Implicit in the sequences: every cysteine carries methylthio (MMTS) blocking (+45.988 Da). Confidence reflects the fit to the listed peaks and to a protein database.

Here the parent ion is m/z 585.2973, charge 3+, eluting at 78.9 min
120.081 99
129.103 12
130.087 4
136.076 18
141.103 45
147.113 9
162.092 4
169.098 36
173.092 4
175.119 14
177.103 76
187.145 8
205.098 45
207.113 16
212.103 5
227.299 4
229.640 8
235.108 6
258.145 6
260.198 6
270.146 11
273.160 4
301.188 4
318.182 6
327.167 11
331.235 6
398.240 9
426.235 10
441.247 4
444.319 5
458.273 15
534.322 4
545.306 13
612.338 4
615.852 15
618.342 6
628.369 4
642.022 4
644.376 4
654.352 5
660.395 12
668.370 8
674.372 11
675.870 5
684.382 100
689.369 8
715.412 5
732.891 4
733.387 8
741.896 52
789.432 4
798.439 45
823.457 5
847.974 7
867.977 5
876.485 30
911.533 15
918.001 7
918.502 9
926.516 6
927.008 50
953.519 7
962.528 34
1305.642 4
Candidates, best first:
#1 FSTLNH(+15.99)TNYSELALK - leaning
Neutral mass: 1752.870 Da
Peak identities:
immonium F	120.081
immonium Y	136.076
a2	207.113
y6	660.395
y1-H2O	129.103
y1	147.113
y3	331.235
b2	235.108
y2	260.198
y7	823.457
y4	444.319
y1-NH3	130.087
y11	1305.642

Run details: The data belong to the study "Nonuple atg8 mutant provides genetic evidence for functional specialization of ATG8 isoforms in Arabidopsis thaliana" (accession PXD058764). Sample origin: Arabidopsis thaliana. Sample conditions: strain: Col-0; material: seedlings, 7-day-old; extract: streptavidin pull-down of biotinylated proteins, on-bead trypsin digest. Peptides were produced with trypsin as the protease. Mass spectrometer: Orbitrap Exploris 480. Fragmentation method: HCD.